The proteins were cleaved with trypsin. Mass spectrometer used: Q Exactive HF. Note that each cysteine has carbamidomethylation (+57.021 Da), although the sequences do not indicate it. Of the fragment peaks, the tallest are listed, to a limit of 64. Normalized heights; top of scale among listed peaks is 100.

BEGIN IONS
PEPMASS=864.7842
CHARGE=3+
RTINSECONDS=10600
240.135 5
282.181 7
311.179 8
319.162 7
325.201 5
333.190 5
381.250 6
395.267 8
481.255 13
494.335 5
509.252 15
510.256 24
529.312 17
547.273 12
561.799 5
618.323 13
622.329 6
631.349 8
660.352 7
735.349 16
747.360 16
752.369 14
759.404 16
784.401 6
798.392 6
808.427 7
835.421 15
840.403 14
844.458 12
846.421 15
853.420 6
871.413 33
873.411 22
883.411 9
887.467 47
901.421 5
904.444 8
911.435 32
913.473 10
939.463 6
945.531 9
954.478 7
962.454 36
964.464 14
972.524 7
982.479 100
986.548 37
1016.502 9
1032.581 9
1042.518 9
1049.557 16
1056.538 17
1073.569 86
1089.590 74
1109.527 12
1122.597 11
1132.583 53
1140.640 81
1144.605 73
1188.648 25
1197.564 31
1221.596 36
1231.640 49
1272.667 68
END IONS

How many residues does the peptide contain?
The peptide has 25 residues.

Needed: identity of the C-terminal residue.
R, that is, arginine.

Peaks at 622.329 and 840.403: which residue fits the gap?
Peak-to-peak difference 218.074; matches tryptophan (W) with dioxidation, residue mass 218.069.

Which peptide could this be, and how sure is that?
{"AHGVSAVW(+31.99)AAPAAVQASVQQQLQSR": "90%"}

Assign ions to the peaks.
b_10 = 982.479, y_9 = 1073.569, y_10 = 1144.605, y_11 = 1272.667, y_7 = 887.467, y_8 = 986.548, b_13 = 1221.596, b_9 = 911.435, y_9-NH3 = 1056.538, y_6 = 759.404, b_8 = 840.403, b_10-H2O = 964.464, y_5 = 631.349, a_10 = 954.478, b_7 = 622.329, b_18^2 = 853.420, int AAP = 240.135